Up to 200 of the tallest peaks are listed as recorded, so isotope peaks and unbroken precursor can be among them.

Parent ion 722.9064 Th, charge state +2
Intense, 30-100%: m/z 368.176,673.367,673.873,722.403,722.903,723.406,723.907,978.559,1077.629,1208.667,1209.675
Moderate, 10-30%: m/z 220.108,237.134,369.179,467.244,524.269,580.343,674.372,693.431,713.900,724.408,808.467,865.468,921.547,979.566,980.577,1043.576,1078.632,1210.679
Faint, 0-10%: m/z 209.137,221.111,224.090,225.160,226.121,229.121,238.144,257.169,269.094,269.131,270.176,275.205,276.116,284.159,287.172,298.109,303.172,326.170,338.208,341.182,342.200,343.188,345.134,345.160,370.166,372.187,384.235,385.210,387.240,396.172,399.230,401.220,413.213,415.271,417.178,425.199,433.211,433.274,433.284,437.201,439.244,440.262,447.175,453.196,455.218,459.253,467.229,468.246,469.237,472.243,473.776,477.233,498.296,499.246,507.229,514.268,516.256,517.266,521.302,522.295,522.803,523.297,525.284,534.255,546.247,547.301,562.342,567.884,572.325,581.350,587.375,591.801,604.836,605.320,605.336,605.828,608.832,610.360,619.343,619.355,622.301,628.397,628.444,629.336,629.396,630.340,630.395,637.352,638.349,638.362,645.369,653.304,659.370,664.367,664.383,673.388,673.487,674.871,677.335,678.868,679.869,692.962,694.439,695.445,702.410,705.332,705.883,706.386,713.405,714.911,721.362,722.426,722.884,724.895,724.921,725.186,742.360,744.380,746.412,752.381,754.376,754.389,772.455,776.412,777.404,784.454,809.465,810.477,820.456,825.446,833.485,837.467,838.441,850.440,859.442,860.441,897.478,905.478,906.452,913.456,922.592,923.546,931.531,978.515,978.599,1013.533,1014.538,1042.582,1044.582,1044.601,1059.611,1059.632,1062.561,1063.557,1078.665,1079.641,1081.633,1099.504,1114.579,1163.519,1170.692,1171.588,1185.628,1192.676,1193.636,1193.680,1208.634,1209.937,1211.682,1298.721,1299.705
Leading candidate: VHMVGIDIFTGKK
Probability correct: 0.99
Could also be: nothing close
Modified residues: none
Elemental formula: C66H109N17O17S
Monoisotopic mass: 1443.7908 Da
Backbone bonds with an ion: 10 of 12
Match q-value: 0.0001
Residues the ladder does not order: T10-G11
Fragment matches: {"209.137": "a2", "237.134": "b2", "275.205": "y2", "287.172": "TGK internal", "338.208": "y6-H2O++", "342.200": "IDI internal", "368.176": "b3", "369.179": "b3 13C", "385.210": "VGID internal", "401.220": "MVGI internal", "415.271": "y4-H2O", "425.199": "HMVG internal", "433.274": "y4", "467.244": "b4", "468.246": "b4 13C", "477.233": "DIFT internal", "524.269": "b5", "562.342": "y5-H2O", "580.343": "y5", "581.350": "y5 13C", "604.836": "y11++", "605.336": "y11++ 13C", "619.343": "b6-H2O", "637.352": "b6", "664.367": "y12-H2O++", "673.367": "y12++", "673.873": "y12++ 13C", "674.372": "y12++ 13C2", "674.871": "y12++ 13C3", "693.431": "y6", "694.439": "y6 13C", "695.445": "y6 13C2", "713.900": "precursor-H2O++", "722.903": "precursor++", "723.406": "precursor++ 13C", "723.907": "precursor++ 13C2", "724.408": "precursor++ 13C3", "752.381": "b7", "808.467": "y7", "809.465": "y7 13C", "837.467": "a8", "865.468": "b8", "921.547": "y8", "978.559": "y9", "979.566": "y9 13C", "980.577": "y9 13C2", "1059.611": "y10-H2O", "1077.629": "y10", "1078.632": "y10 13C", "1079.641": "y10 13C2", "1208.667": "y11", "1209.675": "y11 13C", "1210.679": "y11 13C2", "1211.682": "y11 13C3"}

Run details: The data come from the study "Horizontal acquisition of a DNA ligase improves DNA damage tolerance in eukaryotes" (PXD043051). The biological material was derived from Adineta vaga. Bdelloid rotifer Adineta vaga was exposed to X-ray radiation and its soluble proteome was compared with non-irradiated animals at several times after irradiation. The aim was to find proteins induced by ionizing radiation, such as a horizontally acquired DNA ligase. The sample: material: whole animal soluble protein extract. For digestion, trypsin was used. Acquired on timsTOF Pro.